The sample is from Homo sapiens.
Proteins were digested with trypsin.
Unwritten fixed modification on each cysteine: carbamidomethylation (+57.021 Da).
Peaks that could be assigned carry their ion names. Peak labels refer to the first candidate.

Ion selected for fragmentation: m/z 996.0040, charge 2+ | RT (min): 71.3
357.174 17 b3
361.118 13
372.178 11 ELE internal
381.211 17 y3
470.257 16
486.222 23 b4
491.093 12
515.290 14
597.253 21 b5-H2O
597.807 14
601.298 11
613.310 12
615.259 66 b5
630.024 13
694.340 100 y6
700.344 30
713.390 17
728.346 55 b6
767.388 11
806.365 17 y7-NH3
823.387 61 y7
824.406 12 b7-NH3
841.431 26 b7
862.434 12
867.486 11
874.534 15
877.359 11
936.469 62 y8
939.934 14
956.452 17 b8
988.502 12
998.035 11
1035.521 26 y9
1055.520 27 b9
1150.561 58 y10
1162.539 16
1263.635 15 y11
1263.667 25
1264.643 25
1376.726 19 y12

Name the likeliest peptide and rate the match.
1. NELEEILDVIEPSEFSK (confidence 0.99)

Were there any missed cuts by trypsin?
No.

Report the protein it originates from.
Serine/threonine-protein phosphatase 2A 56 kDa regulatory subunit delta isoform (PPP2R5D, Q14738), residues 382 to 398.

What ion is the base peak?
The ion y6 gives the peak at m/z 694.340; it corresponds to the last 6 residues (PSEFSK), charge 1+.